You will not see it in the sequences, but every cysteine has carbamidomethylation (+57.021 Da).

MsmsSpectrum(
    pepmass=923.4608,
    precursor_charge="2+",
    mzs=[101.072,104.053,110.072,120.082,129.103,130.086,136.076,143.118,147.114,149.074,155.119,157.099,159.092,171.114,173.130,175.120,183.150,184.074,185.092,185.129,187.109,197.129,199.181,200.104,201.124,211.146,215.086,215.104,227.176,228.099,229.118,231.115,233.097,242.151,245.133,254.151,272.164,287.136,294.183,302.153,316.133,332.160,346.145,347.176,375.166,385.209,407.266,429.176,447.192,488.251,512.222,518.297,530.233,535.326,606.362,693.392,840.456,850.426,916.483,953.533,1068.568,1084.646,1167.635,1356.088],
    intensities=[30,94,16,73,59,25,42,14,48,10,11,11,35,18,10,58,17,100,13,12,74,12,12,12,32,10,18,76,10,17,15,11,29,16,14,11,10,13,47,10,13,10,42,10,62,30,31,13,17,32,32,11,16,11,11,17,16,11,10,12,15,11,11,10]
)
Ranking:
* DVMTTMVDLFSAQIFK (prob. 0.99)
Modified residues: none; Molecular formula: C83H132N18O25S2; Intensity explained: 56%; Cleavages seen: 13 of 15; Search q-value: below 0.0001; Taxon: Neurospora crassa; Observed mass: 1844.907 Da; Order taken from the database: D1-V2, T5-M6
Annotation: 104.053: imm M, 215.104: b2, 187.109: a2, 120.082: imm F, 129.103: y1-H2O, 147.114: y1, 294.183: y2, 346.145: b3, 201.124: DL-CO internal, 407.266: y3, 101.072: imm Q, 233.097: MT internal, 130.086: y1-NH3, 215.086: MT-H2O internal, 693.392: y6, 447.192: b4, 530.233: b5-H2O, 242.151: QI internal, 840.456: y7, 1068.568: y9, 229.118: DL internal, 429.176: b4-H2O, 287.136: SAQ internal, 200.104: AQ internal, 953.533: y8, 535.326: y4, 518.297: y4-NH3, 1167.635: y10, 606.362: y5, 231.115: VM internal

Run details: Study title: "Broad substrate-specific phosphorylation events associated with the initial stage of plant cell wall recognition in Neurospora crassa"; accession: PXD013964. Taxonomy: Neurospora crassa. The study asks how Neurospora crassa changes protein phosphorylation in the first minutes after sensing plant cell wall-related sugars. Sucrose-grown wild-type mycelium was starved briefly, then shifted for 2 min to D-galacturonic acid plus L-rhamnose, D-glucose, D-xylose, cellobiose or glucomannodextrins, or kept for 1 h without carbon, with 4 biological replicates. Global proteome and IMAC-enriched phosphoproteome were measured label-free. The protein sample was treated with trypsin for digestion. Which instrument? Q Exactive.